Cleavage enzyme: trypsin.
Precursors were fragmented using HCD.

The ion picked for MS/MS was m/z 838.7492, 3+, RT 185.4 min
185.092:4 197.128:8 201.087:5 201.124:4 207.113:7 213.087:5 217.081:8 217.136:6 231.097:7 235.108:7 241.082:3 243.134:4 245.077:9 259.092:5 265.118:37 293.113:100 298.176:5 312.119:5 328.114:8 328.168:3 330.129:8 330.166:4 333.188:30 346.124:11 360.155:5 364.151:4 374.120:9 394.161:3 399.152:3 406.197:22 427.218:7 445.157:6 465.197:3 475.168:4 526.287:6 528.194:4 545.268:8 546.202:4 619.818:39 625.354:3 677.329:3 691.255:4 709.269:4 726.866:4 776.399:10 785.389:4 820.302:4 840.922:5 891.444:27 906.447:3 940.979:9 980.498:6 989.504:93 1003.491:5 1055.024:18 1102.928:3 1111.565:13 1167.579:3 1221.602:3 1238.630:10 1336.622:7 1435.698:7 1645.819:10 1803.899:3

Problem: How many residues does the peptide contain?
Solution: It contains 22 residues.

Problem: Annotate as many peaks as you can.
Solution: 333.188 y3, 545.268 y5, 1238.630 y11, 619.818 y11++, 677.329 y12++, 726.866 y13++, 776.399 y14++, 840.922 y15++, 891.444 y16++, 940.979 y17++, 989.504 y18++, 1055.024 y19++, 1111.565 y20++, 293.113 b2, 406.197 b3, 785.389 y7-NH3, 1003.491 y9-NH3, 1221.602 y11-NH3, 1336.622 y12-NH3, 1435.698 y13-NH3, 980.498 y18-H2O++, 265.118 a2, 185.092 internal PD-CO, 197.128 internal PV, 201.124 internal VT, 213.087 internal PD, 231.097 internal TE, 243.134 internal EI, 298.176 internal PVT, 328.168 internal MPV, 330.166 internal VTE, 427.218 internal PVTE, 526.287 internal PVTEV, 625.354 internal PVTEVV

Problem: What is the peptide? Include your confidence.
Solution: YEIMPVTEVVDAFFATRPDASR 0.99

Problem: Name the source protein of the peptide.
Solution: NH(3)-dependent NAD(+) synthetase (nadE, Q8KEX2), residues 88 to 109.

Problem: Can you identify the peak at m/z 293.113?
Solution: mz=293.113; ion=b2; description=the first 2 residues (YE), charge 1+

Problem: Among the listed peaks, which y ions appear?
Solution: y3, y5, y11, y12, y13, y14, y15, y16, y17, y18, y19 and y20.